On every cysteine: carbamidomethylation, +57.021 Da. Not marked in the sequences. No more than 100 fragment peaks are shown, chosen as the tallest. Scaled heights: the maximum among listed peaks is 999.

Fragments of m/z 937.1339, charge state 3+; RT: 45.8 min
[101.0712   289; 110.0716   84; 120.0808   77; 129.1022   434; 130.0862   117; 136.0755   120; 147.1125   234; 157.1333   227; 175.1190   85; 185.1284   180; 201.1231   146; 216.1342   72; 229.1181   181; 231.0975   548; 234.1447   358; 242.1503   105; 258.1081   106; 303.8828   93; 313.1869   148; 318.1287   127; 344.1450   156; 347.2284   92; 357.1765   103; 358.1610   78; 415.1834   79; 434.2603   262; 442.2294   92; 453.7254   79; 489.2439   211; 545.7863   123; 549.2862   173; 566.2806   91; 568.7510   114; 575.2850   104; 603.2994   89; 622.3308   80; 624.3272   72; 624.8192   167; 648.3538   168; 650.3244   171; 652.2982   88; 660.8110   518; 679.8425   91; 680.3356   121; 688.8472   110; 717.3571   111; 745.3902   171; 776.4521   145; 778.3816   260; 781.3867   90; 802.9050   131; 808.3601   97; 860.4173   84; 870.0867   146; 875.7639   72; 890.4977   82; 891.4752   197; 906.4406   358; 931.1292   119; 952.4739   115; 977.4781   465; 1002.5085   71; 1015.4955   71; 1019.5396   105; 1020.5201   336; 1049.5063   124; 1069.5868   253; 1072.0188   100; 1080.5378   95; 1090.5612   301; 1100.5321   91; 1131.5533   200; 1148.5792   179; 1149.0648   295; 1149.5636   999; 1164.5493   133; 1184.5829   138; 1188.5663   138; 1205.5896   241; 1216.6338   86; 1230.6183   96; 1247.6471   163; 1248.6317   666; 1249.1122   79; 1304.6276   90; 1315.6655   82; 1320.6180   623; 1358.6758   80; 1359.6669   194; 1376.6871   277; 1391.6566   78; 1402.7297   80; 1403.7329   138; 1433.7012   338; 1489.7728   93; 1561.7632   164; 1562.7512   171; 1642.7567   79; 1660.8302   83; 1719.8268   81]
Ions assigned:
101.07 Imm-Q
110.07 Imm-H
129.10 y(1)-H2O
130.09 y(1)-NH3
147.11 y(1)
157.13 a(2)
185.13 b(2)
201.12 int. SL
216.13 y(2)-H2O
229.12 int. LD
234.14 y(2)
242.15 int. LQ
258.11 int. QE
313.19 b(3)
344.15 int. LDD
347.23 y(3)
357.18 int. DLQ
358.16 int. VEE
415.18 int. ALDD
434.26 y(4)
442.23 b(4)
453.73 b(8)^2+
489.24 b(9)^2+
545.79 b(10)^2+
549.29 y(5)
566.28 y(10)-H2O^2+
575.29 y(10)^2+
603.30 b(11)^2+
622.33 a(6)
624.82 y(11)^2+
648.35 y(6)
650.32 b(6)
652.30 b(12)-NH3^2+
660.81 b(12)^2+
679.84 y(12)-H2O^2+
680.34 y(12)-NH3^2+
688.85 y(12)^2+
717.36 b(13)^2+
745.39 y(13)^2+
776.45 y(7)
778.38 b(7)
781.39 b(14)^2+
802.91 y(14)^2+
860.42 y(15)^2+
875.76 y(23)^3+
891.48 y(8)
906.44 b(8)
931.13 precursor-H2O^3+
952.47 y(17)^2+
977.48 b(9)
1002.51 y(9)-H2O
1020.52 y(9)
1072.02 y(19)-NH3^2+
1080.54 y(19)^2+
1090.56 b(10)
1131.55 y(10)-H2O
1149.06 y(20)^2+
1149.56 y(10)
1184.58 y(21)^2+
1188.57 b(21)^2+
1205.59 b(11)
1230.62 y(11)-H2O
1248.63 y(11)
1249.11 y(22)^2+
1304.63 y(23)-NH3^2+
1320.62 b(12)
1358.68 y(12)-H2O
1359.67 y(12)-NH3
1376.69 y(12)
1433.70 b(13)
1489.77 y(13)
1561.76 b(14)
1660.83 b(15)
1719.83 y(15)
Peptide: ALQEAHQQALDDLQVEEDKVN[Deamidated]SLSK
Chance of being right: 99%
Alternatives: none
Formula: C118H193N33O46
Calculated monoisotopic mass: 2808.3777 Da
Explained intensity: 81%
Cleavages seen: 23 of 24
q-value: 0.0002
Organism: Homo sapiens
Measured neutral mass: 2808.380 Da
Stretches of unproven order: A1-L2

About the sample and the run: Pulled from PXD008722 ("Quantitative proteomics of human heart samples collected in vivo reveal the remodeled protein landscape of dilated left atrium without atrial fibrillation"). The material is from Homo sapiens. Sample details: material: right atrium biopsy; clinical group: mitral valve regurgitation; fraction: 10. Digestion protease: trypsin. Precursors were fragmented using HCD; instrument: Q Exactive.